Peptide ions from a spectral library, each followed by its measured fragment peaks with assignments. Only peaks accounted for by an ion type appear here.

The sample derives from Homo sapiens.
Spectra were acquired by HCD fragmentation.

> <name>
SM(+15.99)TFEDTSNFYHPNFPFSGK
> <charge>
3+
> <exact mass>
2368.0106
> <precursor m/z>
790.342
  102.055 <9> = imm. E
  110.071 <26> = imm. H
  120.081 <42> = imm. F
  129.102 <25> = y1-H2O
  130.086 <11> = y1-NH3
  136.076 <24> = imm. Y
  147.113 <20> = y1
  171.076 <22> = b2-CH4SO
  186.123 <10> = y2-H2O
  189.086 <7> = int. TS
  204.134 <19> = y2
  212.102 <7> = int. PN
  221.128 <26> = int. TF-CO
  231.112 <11> = int. TF-H2O
  235.074 <82> = b2
  249.123 <17> = int. TF
  272.124 <17> = b3-CH4SO
  291.166 <28> = y3
  318.111 <26> = b3-H2O
  336.122 <27> = b3
  465.179 <8> = b4-H2O
  535.287 <57> = y5
  682.355 <15> = y6
  771.365 <11> = y13++
  821.886 <14> = y14++
  876.427 <7> = y8-NH3
  879.398 <23> = y15++
  893.450 <100> = y8
  934.911 <11> = y16-H2O++
  943.918 <18> = y16++
  1012.496 <7> = y9-H2O
  1017.448 <15> = y17++
  1017.955 <22> = y17++ iso1
  1030.510 <24> = y9
  1067.978 <17> = y18++
  1193.569 <13> = y10
  1340.638 <8> = y11
END
Confidence: confident, 99%

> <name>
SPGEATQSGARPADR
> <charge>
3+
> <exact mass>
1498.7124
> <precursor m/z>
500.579
  112.087 <2> = imm. R-NH3
  127.087 <2> = int. PG-CO
  155.082 <9> = int. PG
  157.098 <39> = a2
  158.091 <1> = y1-NH3
  158.103 <1> = a2 iso1
  159.077 <4> = int. GE-CO
  173.093 <1> = int. AT
  175.119 <31> = y1
  185.093 <18> = b2
  187.072 <5> = int. GE
  224.105 <7> = b3-H2O
  242.115 <10> = b3
  284.124 <9> = int. PGE
  343.162 <5> = a4
  353.147 <2> = b4-H2O
  371.156 <7> = b4
  371.703 <2> = y7++
  415.218 <6> = y8++
  458.237 <8> = y4
  471.569 <50> = y14+++
  479.249 <10> = y9++
  494.578 <5> = parent-H2O+++
  529.774 <22> = y10++
  556.285 <1> = y11-H2O++
  556.777 <2> = y11-NH3++
  565.292 <53> = y11++
  620.806 <2> = y12-H2O++
  621.300 <2> = y12-NH3++
  629.813 <23> = y12++
  649.323 <7> = y13-H2O++
  649.814 <5> = y13-NH3++
  658.323 <100> = y13++
  663.314 <2> = b14++
  698.337 <1> = y14-NH3++
  706.849 <5> = y14++
  707.348 <5> = y14++ iso1
  725.370 <4> = y7-NH3
  812.403 <2> = y8-NH3
END
Confidence: confident, 99%

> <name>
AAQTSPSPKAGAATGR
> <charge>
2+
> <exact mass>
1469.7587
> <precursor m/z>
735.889
  101.072 <21> = imm. Q
  115.087 <8> = a2
  143.082 <16> = b2
  175.119 <15> = y1
  185.092 <4> = int. SP
  200.104 <4> = int. AQ
  212.104 <9> = int. QT-H2O
  226.156 <3> = int. PK
  230.113 <3> = int. QT
  232.142 <4> = y2
  271.139 <20> = b3
  354.178 <4> = b4-H2O
  372.189 <10> = b4
  404.228 <3> = y4
  414.743 <11> = y9++
  441.210 <20> = b5-H2O
  458.259 <3> = y10++
  459.223 <3> = b5
  497.776 <10> = y11-H2O++
  506.782 <18> = y11++
  532.286 <11> = y6
  541.290 <3> = y12-H2O++
  550.296 <33> = y12++
  600.820 <20> = y13++
  603.325 <12> = y7
  655.844 <7> = y14-H2O++
  656.338 <18> = y14-NH3++
  664.852 <20> = y14++
  700.370 <11> = y15++
  726.887 <22> = parent-H2O++
  731.409 <3> = y8
  828.467 <23> = y9
  915.509 <7> = y10
  995.544 <4> = y11-NH3
  1012.555 <100> = y11
  1099.581 <19> = y12
  1200.632 <18> = y13
END
Confidence: confident, 99%

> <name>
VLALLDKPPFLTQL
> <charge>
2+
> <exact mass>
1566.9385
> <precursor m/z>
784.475
  101.071 <8> = imm. Q
  157.133 <14> = int. LA-CO
  185.128 <16> = int. LA
  185.164 <65> = a2
  197.128 <6> = int. LT-H2O
  212.102 <4> = int. TQ-H2O
  213.159 <84> = b2
  215.138 <3> = int. LT
  230.113 <36> = int. TQ
  242.149 <34> = y2-H2O
  243.133 <30> = y2-NH3
  260.160 <21> = y2
  284.196 <100> = b3
  298.212 <22> = int. LAL
  344.181 <7> = y3-NH3
  361.207 <13> = y3
  369.285 <26> = a4
  397.280 <39> = b4
  411.294 <10> = int. LALL
  413.239 <5> = int. ALLD
  455.264 <8> = int. PPFL
  482.368 <9> = a5
  510.364 <11> = b5
  556.313 <3> = int. PPFLT
  625.387 <5> = b6
  684.374 <8> = int. PPFLTQ
  753.482 <5> = b7
  798.441 <6> = y7-NH3
  815.463 <47> = y7
  943.557 <9> = y8
  1040.574 <10> = y9-H2O
  1058.583 <27> = y9
  1094.648 <7> = b10
  1171.669 <20> = y10
  1207.736 <9> = b11
  1355.789 <9> = y12
END
Confidence: confident, 99%

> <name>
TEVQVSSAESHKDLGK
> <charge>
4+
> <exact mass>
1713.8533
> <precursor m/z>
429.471
  110.072 <9> = imm. H
  129.103 <37> = y1-H2O
  130.086 <13> = y1-NH3
  131.082 <17> = int. SA-CO
  147.113 <19> = y1
  159.077 <12> = int. SA
  173.092 <5> = int. AE-CO
  186.124 <10> = y2-H2O
  201.087 <5> = int. AE
  203.103 <44> = a2
  204.135 <26> = y2
  213.087 <9> = b2-H2O
  225.099 <11> = int. SH
  228.135 <36> = int. VQ
  231.098 <100> = b2
  312.156 <9> = b3-H2O
  317.219 <49> = y3
  330.167 <37> = b3
  349.205 <8> = y6++
  392.720 <17> = y7++
  414.235 <7> = y4-H2O
  432.247 <17> = y4
  440.214 <9> = b4-H2O
  448.238 <10> = y8-H2O++
  458.225 <31> = b4
  468.220 <5> = int. SHKD
  492.760 <16> = y9++
  527.271 <9> = y10-H2O++
  536.276 <35> = y10++
  542.331 <6> = y5-H2O
  557.294 <10> = b5
  560.343 <13> = y5
  570.787 <7> = y11-H2O++
  579.792 <17> = y11++
  697.401 <13> = y6
  784.433 <21> = y7
  913.473 <6> = y8
END
Confidence: confident, 99%